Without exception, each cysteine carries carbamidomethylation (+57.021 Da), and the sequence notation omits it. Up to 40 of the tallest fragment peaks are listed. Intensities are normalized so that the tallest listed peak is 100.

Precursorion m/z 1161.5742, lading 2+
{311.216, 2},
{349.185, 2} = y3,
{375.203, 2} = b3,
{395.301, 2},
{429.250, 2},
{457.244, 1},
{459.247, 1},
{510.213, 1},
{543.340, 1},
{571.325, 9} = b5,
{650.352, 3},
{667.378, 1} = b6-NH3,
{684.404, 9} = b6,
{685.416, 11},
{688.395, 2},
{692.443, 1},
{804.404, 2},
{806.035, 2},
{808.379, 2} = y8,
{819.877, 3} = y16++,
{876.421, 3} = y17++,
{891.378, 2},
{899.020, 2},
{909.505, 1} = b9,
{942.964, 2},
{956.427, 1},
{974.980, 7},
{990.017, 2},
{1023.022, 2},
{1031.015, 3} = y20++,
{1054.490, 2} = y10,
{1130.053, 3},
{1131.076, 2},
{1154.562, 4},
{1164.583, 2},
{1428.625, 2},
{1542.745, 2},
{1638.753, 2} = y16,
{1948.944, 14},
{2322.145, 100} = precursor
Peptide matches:
#1 FNLPVLPAGDFPVM(ox)SSDGLSSR 90%
Elemental formula: C103H160N26O33S
Precursor error: -1.0 ppm
Matched intensity: 64%
Protein match: Beta sliding clamp (dnaN, B8GXP6)
Protein positions: 107-128
Order taken from the database: F1-N2, P4-V5, P7-G9, D10-P12, V13-M14, S15-L19, S20-R22

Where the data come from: Species of origin: Caulobacter vibrioides NA1000. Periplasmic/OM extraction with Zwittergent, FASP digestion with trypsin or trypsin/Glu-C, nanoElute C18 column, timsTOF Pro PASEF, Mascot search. Proteins were proteolysed with trypsin. Mass spectrometer: timsTOF Pro.